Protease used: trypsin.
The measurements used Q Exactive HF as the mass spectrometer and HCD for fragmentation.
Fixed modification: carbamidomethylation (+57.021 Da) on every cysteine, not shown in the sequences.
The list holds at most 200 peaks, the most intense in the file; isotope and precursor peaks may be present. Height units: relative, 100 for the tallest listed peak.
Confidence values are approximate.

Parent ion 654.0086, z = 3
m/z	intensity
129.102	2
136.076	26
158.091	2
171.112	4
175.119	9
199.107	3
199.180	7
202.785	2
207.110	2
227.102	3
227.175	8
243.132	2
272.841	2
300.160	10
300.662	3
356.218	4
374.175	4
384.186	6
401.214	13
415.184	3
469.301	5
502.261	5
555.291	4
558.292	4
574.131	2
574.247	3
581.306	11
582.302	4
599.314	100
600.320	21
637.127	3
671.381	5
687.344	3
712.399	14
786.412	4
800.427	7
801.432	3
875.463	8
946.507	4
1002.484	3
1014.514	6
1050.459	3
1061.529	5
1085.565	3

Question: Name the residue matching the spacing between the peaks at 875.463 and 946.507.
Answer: Delta = 71.044; match: alanine (A) (residue mass 71.037).

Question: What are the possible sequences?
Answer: IIELMAEVDAYIPTPER
Estimated probability: 99%
Close rivals: none found

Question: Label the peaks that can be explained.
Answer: 175.119 y_1; 401.214 y_3; 502.261 y_4; 599.314 y_5; 300.160 y_5^2; 712.399 y_6; 875.463 y_7; 946.507 y_8; 1061.529 y_9; 227.175 b_2; 356.218 b_3; 469.301 b_4; 671.381 b_6; 800.427 b_7; 1014.514 b_9; 1085.565 b_10; 158.091 y_1-NH3; 384.186 y_3-NH3; 581.306 y_5-H2O; 199.180 a_2; 171.112 internal PT-CO; 199.107 internal PT; 227.102 internal PE; 243.132 internal IE; 374.175 internal ELM; 415.184 internal AEVD; 136.076 imm(Y); 300.662 y_5^2 iso1; 600.320 y_5 iso1; 801.432 b_7 iso1

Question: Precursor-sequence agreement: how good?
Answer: Calculation gives m/z 654.0080, hence an error of +0.8 ppm.

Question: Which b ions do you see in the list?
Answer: b2, b3, b4, b6, b7, b9 and b10.

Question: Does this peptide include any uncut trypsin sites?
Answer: Missed sites: 0.